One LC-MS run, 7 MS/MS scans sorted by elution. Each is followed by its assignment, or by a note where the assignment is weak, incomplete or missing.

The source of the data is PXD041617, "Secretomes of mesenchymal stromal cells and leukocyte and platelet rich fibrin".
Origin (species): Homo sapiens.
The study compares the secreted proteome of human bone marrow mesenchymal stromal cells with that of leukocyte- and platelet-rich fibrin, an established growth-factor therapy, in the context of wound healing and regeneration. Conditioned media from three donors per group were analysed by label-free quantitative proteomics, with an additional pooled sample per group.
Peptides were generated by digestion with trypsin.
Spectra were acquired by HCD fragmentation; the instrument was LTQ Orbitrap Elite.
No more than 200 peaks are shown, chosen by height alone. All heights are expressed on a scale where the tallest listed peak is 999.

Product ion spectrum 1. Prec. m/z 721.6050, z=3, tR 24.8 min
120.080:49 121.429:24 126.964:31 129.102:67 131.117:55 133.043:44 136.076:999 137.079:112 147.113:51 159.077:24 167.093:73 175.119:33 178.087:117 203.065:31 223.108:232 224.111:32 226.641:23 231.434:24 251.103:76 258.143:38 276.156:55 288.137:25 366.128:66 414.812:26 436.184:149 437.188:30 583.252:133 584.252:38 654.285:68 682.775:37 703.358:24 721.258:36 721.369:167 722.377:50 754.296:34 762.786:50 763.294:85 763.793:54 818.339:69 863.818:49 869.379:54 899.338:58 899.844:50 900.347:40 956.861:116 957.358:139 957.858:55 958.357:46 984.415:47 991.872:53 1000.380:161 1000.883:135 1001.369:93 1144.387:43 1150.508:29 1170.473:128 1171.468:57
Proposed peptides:
#1 YSDASDC(cam)H(cam)GEDSQAFC(cam)EK [0.70]
#2 other [0.30]
Peak identities: F immonium 120.080, y1-H2O 129.102, C(cam) immonium 133.043, Y immonium 136.076, Y immonium M+1 137.079, y1 147.113, internal AS 159.077, internal SD 203.065, a2 223.108, a2 M+1 224.111, b2 251.103, y2-H2O 258.143, y2 276.156, b3 366.128, y3 436.184, y3 M+1 437.188, y4 583.252, y4 M+1 584.252, y5 654.285, y11++ 682.775, y12-NH3++ 754.296, y12++ 762.786, y12++ M+1 763.294, y12++ M+2 763.793, y14++ 863.818, y7 869.379, y15++ 899.338, y15++ M+1 899.844, y15++ M+2 900.347, y16++ 956.861, y16++ M+1 957.358, y16++ M+2 957.858, y16++ M+3 958.357, y8 984.415, y17-NH3++ 991.872, y17++ 1000.380, y17++ M+1 1000.883, y10 1170.473, y10 M+1 1171.468

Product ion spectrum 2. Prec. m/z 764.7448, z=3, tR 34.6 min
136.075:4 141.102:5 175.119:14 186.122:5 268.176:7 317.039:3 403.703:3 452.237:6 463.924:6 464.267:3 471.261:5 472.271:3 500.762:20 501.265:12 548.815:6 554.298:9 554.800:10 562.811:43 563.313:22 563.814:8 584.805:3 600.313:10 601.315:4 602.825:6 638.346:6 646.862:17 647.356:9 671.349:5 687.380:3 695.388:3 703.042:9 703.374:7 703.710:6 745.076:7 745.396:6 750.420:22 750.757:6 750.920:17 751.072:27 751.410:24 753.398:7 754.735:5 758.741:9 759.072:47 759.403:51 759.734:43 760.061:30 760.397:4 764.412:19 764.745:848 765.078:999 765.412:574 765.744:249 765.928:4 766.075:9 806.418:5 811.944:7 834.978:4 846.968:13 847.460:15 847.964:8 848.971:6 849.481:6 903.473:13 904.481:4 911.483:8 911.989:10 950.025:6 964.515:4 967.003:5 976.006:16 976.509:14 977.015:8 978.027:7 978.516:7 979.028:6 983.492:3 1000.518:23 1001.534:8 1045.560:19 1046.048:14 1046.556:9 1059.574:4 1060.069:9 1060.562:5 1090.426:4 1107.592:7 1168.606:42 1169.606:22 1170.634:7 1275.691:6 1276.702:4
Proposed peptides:
#1 (cam)-KREEAPSLRPAPPPISGGGYR [0.85]
#2 other [0.15]
Peak identities: Y immonium 136.075, y1 175.119, b1 186.122, y9++ 452.237, b3 471.261, y10++ 500.762, y10++ M+1 501.265, b9-NH3++ 554.298, b9-NH3++ M+1 554.800, b9++ 562.811, b9++ M+1 563.313, b9++ M+2 563.814, y12++ 584.805, b4 600.313, b4 M+1 601.315, b10-NH3++ 602.825, b11-NH3++ 638.346, b11++ 646.862, b5 671.349, b12++ 695.388, y20+++ 703.042, y20+++ M+1 703.374, y20+++ M+2 703.710, p-H2O+++ 758.741, p-NH3+++ 759.072, p-NH3+++ M+1 759.403, p-NH3+++ M+2 759.734, p+++ 764.745, p+++ M+1 765.078, p+++ M+2 765.412, p+++ M+3 765.744, y8 806.418, y17++ 846.968, y9 903.473, y9 M+1 904.481, y18++ 911.483, b17-H2O++ 911.989, y19-H2O++ 967.003, y19++ 976.006, y19++ M+1 976.509, y19++ M+2 977.015, y10-NH3 983.492, y10 1000.518, y20-NH3++ 1045.560, b20++ 1059.574, b20++ M+1 1060.069, b20++ M+2 1060.562, b9-NH3 1107.592, y12 1168.606, y12 M+1 1169.606, b11-NH3 1275.691, b11-NH3 M+1 1276.702

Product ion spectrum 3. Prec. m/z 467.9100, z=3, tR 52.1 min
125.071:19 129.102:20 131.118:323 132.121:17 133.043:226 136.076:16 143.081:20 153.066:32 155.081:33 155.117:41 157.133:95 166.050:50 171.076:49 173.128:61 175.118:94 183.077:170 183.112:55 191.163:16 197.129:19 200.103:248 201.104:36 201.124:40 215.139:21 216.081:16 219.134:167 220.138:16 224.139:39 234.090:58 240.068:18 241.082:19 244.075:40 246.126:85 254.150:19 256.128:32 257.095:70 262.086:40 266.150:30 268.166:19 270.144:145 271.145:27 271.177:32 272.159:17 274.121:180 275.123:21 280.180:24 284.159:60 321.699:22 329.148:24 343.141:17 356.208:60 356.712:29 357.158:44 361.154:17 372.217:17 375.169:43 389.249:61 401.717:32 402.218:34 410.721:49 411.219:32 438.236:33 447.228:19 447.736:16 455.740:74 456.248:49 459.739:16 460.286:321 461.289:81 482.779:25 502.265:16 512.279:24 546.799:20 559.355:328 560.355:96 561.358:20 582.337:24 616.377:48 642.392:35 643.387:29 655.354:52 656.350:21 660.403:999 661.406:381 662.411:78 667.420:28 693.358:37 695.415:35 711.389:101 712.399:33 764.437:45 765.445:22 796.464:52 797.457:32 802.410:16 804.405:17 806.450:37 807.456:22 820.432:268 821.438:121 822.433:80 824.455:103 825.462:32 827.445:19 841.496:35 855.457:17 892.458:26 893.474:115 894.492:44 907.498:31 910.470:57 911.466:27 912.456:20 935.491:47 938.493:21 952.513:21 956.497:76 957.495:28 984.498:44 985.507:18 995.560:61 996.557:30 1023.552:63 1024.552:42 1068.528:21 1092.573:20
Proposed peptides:
#1 AQEGLRPGTLC(cam)TV [0.85]
#2 other [0.15]
Peak identities: C(cam) immonium 133.043, b2-NH3 183.077, b2 200.103, b2 M+1 201.104, y2-H2O 201.124, y2 219.134, y2 M+1 220.138, b3 329.148, y3-H2O 361.154, b9-NH3++ 447.228, b9++ 455.740, b10++ 512.279, b6 655.354, b9-H2O 892.458, b9 910.470, b9 M+1 911.466, a10 995.560, a10 M+1 996.557, b10 1023.552, b10 M+1 1024.552

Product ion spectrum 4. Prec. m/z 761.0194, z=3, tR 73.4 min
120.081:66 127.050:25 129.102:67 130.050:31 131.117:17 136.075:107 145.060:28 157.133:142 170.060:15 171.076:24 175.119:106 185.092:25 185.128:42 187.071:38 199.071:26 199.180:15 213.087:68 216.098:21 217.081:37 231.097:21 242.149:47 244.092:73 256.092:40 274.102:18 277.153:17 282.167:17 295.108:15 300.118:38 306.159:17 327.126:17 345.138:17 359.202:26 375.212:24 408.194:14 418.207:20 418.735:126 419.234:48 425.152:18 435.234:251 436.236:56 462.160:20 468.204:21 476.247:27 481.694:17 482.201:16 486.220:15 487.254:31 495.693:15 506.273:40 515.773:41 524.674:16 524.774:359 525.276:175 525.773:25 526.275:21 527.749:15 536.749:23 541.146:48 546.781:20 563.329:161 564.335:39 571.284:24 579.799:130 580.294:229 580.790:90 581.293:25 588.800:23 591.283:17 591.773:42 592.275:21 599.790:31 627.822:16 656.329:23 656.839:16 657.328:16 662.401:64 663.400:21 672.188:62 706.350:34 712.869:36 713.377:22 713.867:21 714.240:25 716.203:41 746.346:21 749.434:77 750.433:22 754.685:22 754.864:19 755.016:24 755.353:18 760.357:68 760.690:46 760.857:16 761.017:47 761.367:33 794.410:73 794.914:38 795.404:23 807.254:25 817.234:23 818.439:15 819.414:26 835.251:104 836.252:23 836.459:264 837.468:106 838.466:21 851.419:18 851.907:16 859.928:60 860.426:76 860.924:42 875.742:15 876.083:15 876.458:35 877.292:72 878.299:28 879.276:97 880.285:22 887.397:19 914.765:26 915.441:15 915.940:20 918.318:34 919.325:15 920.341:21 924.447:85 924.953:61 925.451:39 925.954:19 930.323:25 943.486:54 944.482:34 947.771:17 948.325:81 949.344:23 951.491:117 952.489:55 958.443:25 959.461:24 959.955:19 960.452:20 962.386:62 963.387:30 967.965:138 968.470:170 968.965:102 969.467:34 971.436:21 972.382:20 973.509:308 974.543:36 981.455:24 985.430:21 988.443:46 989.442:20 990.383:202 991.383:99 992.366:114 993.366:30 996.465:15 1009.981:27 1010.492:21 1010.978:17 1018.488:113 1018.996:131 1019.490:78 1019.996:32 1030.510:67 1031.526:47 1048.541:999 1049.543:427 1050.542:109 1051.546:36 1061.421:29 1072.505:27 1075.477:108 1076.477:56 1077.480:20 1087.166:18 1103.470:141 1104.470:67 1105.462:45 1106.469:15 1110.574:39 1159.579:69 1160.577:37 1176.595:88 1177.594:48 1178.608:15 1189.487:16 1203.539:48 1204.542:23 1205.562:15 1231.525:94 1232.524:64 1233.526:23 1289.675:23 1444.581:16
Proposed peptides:
#1 GGETSEMYLIQPDSSVKPYR, carrying an aluminium ion in place of three protons (+23.958 Da) at an undetermined site [0.90]
Peak identities: Y immonium 136.075, y1 175.119, internal PD-CO 185.092, internal GE 187.071, internal PD 213.087, a3 216.098, internal ET 231.097, internal IQ 242.149, b3 244.092, internal YL 277.153, y4++ 282.167, internal PDS 300.118, b4-H2O 327.126, b4 345.138, y6++ 375.212, internal MYL 408.194, y3-NH3 418.207, y7++ 418.735, y7++ M+1 419.234, y3 435.234, y3 M+1 436.236, y8++ 476.247, internal PDSSV 486.220, y9-H2O++ 515.773, y9++ 524.774, y9++ M+1 525.276, y9++ M+2 525.773, y9++ M+3 526.275, y4 563.329, y4 M+1 564.335, y10-H2O++ 579.799, y10-NH3++ 580.294, y10-NH3++ M+1 580.790, y10-NH3++ M+2 581.293, y10++ 588.800, y5 662.401, y5 M+1 663.400, b7 716.203, y6 749.434, y6 M+1 750.433, p+++ 761.017, y7-H2O 818.439, y7 836.459, y7 M+1 837.468, y7 M+2 838.466, b8 879.276, b8 M+1 880.285, y8 951.491, y8 M+1 952.489, b9 992.366, b9 M+1 993.366, y9-NH3 1031.526, y9 1048.541, y9 M+1 1049.543, y9 M+2 1050.542, y9 M+3 1051.546, y18-NH3++ 1075.477, y10-NH3 1159.579, y10-NH3 M+1 1160.577, y10 1176.595, y10 M+1 1177.594, y10 M+2 1178.608, y11 1289.675

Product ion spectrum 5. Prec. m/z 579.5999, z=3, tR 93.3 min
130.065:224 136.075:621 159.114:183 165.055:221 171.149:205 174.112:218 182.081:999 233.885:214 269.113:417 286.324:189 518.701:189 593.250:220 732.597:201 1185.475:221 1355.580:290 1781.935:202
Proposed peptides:
#1 NWRDPDQTDGLGLSY [0.90]
Peak identities: Y immonium 136.075, y1 182.081, y2 269.113, b10++ 593.250, b10 1185.475, b12 1355.580

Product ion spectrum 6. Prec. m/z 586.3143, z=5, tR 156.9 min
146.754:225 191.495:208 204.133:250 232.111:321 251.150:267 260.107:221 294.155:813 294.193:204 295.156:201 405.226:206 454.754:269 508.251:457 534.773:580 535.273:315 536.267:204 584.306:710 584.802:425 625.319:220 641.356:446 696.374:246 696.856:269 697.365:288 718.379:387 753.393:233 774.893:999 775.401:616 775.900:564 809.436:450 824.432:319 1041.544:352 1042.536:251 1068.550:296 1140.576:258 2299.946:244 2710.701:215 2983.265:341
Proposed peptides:
#1 (carb)-LHVDPENFRLLGNVLVC(cam)VLAHHFGK [0.40]
#2 other [0.60]
Peak identities: y2 204.133, internal VC(cam)-CO 232.111, internal VC(cam) 260.107, b2 294.155, b2 M+1 295.156, y7++ 405.226, y8++ 454.754, b4 508.251, y9++ 534.773, y9++ M+1 535.273, y10++ 584.306, y10++ M+1 584.802, y5 625.319, b13++ 774.893, b13++ M+1 775.401, b13++ M+2 775.900, y7 809.436, b14++ 824.432

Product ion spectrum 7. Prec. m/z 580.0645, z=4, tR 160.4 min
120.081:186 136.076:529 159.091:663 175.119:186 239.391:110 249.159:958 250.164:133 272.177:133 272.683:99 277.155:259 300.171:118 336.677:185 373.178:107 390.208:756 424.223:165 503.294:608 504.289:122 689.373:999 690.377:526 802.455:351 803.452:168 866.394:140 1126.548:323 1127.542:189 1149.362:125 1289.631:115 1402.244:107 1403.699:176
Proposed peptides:
#1 YIFIDEAHITQALIWLSQR [0.90]
Peak identities: F immonium 120.081, Y immonium 136.076, W immonium 159.091, y1 175.119, a2 249.159, a2 M+1 250.164, internal IW-CO 272.177, b2 277.155, internal IW 300.171, y5-NH3++ 336.677, y3 390.208, b3 424.223, y4 503.294, y5 689.373, y5 M+1 690.377, y6 802.455, y6 M+1 803.452